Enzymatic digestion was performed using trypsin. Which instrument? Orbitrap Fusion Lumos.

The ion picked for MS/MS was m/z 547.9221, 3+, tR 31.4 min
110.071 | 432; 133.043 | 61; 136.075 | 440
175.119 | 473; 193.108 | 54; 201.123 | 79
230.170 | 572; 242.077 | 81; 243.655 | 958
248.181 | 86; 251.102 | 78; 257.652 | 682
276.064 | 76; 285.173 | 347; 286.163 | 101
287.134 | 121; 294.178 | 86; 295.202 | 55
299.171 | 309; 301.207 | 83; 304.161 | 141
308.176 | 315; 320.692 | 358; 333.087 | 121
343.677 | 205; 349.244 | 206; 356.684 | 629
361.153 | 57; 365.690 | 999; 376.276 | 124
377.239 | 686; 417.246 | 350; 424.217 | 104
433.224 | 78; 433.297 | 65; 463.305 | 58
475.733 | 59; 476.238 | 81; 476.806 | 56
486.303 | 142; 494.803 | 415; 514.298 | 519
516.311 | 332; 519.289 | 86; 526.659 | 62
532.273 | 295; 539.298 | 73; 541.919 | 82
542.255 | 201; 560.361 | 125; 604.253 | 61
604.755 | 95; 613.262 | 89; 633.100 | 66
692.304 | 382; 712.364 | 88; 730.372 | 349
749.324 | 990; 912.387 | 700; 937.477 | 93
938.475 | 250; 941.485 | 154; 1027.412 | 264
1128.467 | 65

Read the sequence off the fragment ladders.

The precursor sits at m/z 547.9221 with charge 3+, so the neutral mass is 1640.744 Da.

y series, read from the C-terminus, starting from water plus a proton (19.018):
y1 175.119: +156.101 = R
y2 304.161: +129.042 = E
y3 417.246: +113.085 = L/I
y4 532.273: +115.027 = D
y5 692.304: +160.031 = C(+57.02)
y6 749.324: +57.020 = G
y7 912.387: +163.063 = Y
y8 1027.412: +115.025 = D
y9 1128.467: +101.055 = T
Last y ion to MH+: 513.28 = maybe F + H, after taking off the terminal +229.16; order not shown

b series, N-terminal end first, starting from the mass of a proton (1.007):
b1 377.239: +376.232 = F with the terminal +229.16
b2 514.298: +137.059 = H
b4 730.372: +216.074 = maybe D + T, or E + S; order not shown

With a calculated mass of 1640.746 Da, [+229.1629]-FHTDYGC[+57.0215]DIER is the matched peptide. Telling L from I takes more than these masses.

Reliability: 0.99
Peak identities: 175.12 [y_1]; 304.16 [y_2]; 417.25 [y_3]; 532.27 [y_4]; 692.30 [y_5]; 749.32 [y_6]; 912.39 [y_7]; 1027.41 [y_8]; 1128.47 [y_9]; 377.24 [b_1]; 514.30 [b_2]; 257.65 [b_2++]; 308.18 [b_3++]; 730.37 [b_4]; 365.69 [b_4++]; 475.73 [b_6++]; 613.26 [b_8++]; 287.13 [y_2-NH3]; 299.17 [b_3-H2O++]; 712.36 [b_4-H2O]; 356.68 [b_4-H2O++]; 604.25 [b_8-H2O++]; 349.24 [a_1]; 486.30 [a_2]; 541.92 [parent-H2O+++]; 276.06 [int. C[+57.0215]D]; 333.09 [int. GC[+57.0215]D]; 110.07 [imm(H)]; 133.04 [imm(C(cam))]; 136.08 [imm(Y)]; 230.17 [cleaved tag]